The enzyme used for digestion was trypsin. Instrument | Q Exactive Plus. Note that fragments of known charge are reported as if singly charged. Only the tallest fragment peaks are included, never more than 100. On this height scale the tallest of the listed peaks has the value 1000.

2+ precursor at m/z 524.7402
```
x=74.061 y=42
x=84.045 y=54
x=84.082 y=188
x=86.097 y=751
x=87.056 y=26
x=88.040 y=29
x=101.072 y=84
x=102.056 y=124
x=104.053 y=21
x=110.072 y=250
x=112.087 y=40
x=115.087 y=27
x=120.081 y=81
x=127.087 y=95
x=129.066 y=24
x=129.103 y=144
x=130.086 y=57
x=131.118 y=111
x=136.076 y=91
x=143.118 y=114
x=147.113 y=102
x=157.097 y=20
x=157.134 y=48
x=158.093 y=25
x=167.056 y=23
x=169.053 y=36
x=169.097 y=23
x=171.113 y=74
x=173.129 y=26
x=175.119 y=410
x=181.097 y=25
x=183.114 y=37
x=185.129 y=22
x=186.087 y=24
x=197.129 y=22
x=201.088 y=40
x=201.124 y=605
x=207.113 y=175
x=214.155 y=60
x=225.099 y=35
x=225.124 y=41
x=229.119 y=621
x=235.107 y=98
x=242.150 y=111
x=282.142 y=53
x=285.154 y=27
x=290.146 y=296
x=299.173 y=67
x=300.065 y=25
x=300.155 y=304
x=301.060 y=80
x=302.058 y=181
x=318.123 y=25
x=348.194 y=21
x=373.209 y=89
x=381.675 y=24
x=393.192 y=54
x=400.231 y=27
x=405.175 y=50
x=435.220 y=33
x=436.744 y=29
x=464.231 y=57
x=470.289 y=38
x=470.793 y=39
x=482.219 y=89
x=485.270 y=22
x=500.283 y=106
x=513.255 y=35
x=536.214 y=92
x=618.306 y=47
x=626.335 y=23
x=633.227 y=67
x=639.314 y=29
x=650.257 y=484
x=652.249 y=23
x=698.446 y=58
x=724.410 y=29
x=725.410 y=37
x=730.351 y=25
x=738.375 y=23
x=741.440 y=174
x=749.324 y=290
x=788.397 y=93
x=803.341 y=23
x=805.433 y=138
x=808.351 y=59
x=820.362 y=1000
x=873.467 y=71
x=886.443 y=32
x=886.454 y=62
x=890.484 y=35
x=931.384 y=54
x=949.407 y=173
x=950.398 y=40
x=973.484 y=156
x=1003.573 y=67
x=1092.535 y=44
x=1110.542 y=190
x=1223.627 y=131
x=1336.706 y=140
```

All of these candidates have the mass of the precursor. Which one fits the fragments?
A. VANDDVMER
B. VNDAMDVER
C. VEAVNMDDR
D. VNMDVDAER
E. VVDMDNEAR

Best fit: C
Matched b and y ions: 4 for A, 2 for B, 10 for C, 2 for D and 2 for E.

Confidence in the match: almost certain
Matched peaks: y(7) 820.362; b(2) 229.119; a(2) 201.124; y(5) 650.257; y(1) 175.119; b(3) 300.155; y(2) 290.146; y(6) 749.324; y(8) 949.407; immonium E 102.056; internal AV-CO 143.118; y(4) 536.214; internal AV 171.113; y(5)-NH3 633.227; immonium E-H2O 84.045; b(3)-H2O 282.142; y(3) 405.175; internal EA 201.088; immonium R-NH3 112.087; immonium D 88.040; internal AVN 285.154; immonium N 87.056; y(1)-NH3 158.093; y(7)-NH3 803.341; immonium M 104.053